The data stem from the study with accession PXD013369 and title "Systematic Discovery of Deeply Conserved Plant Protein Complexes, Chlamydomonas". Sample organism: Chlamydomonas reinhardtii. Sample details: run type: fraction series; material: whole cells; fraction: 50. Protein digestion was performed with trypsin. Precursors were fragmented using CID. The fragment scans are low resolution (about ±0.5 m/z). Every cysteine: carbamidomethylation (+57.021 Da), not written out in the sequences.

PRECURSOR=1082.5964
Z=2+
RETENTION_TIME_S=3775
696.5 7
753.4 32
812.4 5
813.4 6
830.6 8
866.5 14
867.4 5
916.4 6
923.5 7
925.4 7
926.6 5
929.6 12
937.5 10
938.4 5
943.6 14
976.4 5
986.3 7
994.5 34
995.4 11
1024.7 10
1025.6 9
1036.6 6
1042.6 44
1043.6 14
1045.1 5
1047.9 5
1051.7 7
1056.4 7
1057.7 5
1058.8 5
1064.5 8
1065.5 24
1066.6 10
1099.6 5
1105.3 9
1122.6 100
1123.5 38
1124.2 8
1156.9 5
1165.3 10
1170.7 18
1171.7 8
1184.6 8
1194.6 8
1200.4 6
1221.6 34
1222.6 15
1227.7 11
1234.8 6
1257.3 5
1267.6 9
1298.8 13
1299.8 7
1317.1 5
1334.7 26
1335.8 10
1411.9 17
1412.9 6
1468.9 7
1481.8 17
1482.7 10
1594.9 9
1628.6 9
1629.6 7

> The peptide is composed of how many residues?
Number of residues: 20.

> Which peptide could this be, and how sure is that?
{"LSQLQLFLVGAGALGCEFLK": 0.99}

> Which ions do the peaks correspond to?
696.5 is y5 | 753.4 is y6 +G | 866.5 is y7 +L | 937.5 is y8 +A | 994.5 is y9 +G | 1065.5 is y10 +A | 1122.6 is y11 +G | 1221.6 is y12 +V | 1334.7 is y13 +L | 1481.8 is y14 +F | 1594.9 is y15 +L | 830.6 is b7 | 943.6 is b8 +L | 1042.6 is b9 +V | 1099.6 is b10 +G | 1170.7 is b11 +A | 1227.7 is b12 +G | 1298.8 is b13 +A | 1411.9 is b14 +L | 1468.9 is b15 +G | 976.4 is y9-H2O | 812.4 is b7-H2O | 813.4 is b7-NH3 | 925.4 is b8-H2O | 1024.7 is b9-H2O | 867.4 is y7+i | 938.4 is y8+i | 995.4 is y9+i | 1043.6 is b9+i | 1066.6 is y10+i | 1123.5 is y11+i | 1171.7 is b11+i | 1222.6 is y12+i | 1299.8 is b13+i | 1335.8 is y13+i | 1412.9 is b14+i | 1482.7 is y14+i

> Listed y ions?
y5, y6, y7, y8, y9, y10, y11, y12, y13, y14 and y15.